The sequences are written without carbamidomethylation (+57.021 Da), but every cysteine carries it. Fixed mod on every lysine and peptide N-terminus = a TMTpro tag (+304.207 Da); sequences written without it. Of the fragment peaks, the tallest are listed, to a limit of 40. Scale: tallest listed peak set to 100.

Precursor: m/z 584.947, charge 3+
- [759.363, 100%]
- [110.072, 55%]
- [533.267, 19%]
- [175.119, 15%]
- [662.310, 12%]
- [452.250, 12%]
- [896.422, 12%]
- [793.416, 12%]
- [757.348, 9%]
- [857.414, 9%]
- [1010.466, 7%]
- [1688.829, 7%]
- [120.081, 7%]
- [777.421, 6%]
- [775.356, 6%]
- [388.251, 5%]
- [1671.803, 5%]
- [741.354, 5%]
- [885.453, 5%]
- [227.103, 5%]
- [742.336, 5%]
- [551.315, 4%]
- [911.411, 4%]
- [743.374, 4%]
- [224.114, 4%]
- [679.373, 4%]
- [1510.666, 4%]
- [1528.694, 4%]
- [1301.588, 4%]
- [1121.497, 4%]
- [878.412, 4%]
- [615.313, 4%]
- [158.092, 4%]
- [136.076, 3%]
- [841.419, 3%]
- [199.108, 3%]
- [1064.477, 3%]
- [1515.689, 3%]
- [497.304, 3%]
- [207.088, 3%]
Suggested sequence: M(+31.99)FQNHPETQER
Chance of being right: 90%
Could also be: none found
Modifications: dioxidation on M1
Calculated mass: 1751.8222 Da
Matched intensity: 70%
Bonds covered: 7 of 10
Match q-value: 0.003
Protein match: Myoglobin (MB, A0A9F2N9H4)
Species: Python bivittatus
Neutral mass: 1751.819 Da
Assigned peaks: 110.072 = imm H | 120.081 = imm F | 158.092 = y1-NH3 | 175.119 = y1 | 199.108 = int PE-CO | 227.103 = int PE | 533.267 = y4 | 615.313 = b2 | 662.310 = y5 | 741.354 = y6-H2O | 742.336 = y6-NH3 | 743.374 = b3 | 759.363 = y6 | 857.414 = b4 | 878.412 = y7-H2O | 896.422 = y7 | 1010.466 = y8 | 1121.497 = y9-NH3

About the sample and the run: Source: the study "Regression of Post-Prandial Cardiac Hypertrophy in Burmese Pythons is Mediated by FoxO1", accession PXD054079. Species sampled: Python bivittatus. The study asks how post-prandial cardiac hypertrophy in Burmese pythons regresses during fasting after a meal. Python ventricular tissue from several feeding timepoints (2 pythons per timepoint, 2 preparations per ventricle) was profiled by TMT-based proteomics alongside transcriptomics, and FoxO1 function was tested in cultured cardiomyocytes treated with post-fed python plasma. Recorded for this sample: material: heart ventricle tissue; mixed: pooled feeding timepoints (TMT multiplex). Proteins were cut into peptides with trypsin. Spectrometer: Q Exactive HF-X. Fragment m/z values are singly charged equivalents where a charge could be assigned, and as recorded otherwise.